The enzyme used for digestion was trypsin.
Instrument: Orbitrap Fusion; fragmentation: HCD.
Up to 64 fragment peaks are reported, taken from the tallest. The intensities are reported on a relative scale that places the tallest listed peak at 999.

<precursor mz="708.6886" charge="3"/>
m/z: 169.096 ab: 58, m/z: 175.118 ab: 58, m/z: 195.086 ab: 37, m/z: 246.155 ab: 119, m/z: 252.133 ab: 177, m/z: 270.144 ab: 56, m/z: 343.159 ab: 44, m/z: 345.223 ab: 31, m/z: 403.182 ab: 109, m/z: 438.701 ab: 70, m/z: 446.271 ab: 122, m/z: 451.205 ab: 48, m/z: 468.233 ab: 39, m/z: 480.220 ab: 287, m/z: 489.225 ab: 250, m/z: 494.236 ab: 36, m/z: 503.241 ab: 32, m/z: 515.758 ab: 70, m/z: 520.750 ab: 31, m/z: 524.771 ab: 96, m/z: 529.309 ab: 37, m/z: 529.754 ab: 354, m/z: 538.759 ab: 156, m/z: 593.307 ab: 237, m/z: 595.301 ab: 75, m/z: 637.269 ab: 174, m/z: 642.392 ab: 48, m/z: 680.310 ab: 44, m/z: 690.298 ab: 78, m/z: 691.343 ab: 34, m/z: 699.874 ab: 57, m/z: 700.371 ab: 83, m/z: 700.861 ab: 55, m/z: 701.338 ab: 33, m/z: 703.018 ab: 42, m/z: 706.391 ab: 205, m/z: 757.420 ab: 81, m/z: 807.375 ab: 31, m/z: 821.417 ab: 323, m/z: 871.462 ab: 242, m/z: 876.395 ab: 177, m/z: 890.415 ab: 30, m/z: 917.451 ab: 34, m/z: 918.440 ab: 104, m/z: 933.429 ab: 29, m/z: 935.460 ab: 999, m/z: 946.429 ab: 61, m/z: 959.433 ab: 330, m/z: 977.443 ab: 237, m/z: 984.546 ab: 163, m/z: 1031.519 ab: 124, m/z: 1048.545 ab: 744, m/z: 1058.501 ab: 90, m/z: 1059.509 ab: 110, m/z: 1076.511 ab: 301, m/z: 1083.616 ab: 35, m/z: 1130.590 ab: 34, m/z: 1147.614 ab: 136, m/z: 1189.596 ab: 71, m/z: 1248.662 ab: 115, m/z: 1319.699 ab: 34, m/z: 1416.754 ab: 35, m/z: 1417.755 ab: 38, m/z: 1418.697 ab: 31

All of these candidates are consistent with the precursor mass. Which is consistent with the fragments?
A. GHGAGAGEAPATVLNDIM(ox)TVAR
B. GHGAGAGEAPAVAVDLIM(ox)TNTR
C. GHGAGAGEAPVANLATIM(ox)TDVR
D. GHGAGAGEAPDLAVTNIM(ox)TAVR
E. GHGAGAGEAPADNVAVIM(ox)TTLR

It is A, GHGAGAGEAPATVLNDIM(ox)TVAR.

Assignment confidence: 99%
Assigned peaks:
  169.096 AP internal
  175.118 y1
  195.086 b2
  246.155 y2
  252.133 PAT-H2O internal
  270.144 PAT internal
  343.159 LND internal
  345.223 y3
  403.182 b10^2
  438.701 b11^2
  446.271 y4
  451.205 b6
  468.233 y8^2
  480.220 b12-H2O^2
  489.225 b12^2
  524.771 y9^2
  529.309 y5-CH4SO
  529.754 b13-H2O^2
  538.759 b13^2
  593.307 y5
  595.301 b14^2
  637.269 b8
  642.392 y6-CH4SO
  690.298 b9-H2O
  699.874 y13-H2O^2
  700.371 y13-NH3^2
  703.018 prec-NH3^3
  706.391 y6
  757.420 y7-CH4SO
  821.417 y7
  871.462 y8-CH4SO
  876.395 b11
  890.415 b19^2
  917.451 y8-H2O
  918.440 y8-NH3
  935.460 y8
  959.433 b12-H2O
  977.443 b12
  984.546 y9-CH4SO
  1031.519 y9-NH3
  1048.545 y9
  1058.501 b13-H2O
  1059.509 b13-H2O M+1
  1076.511 b13
  1083.616 y10-CH4SO
  1130.590 y10-NH3
  1147.614 y10
  1189.596 b14
  1248.662 y11
  1319.699 y12
  1416.754 y13
  1417.755 y13 M+1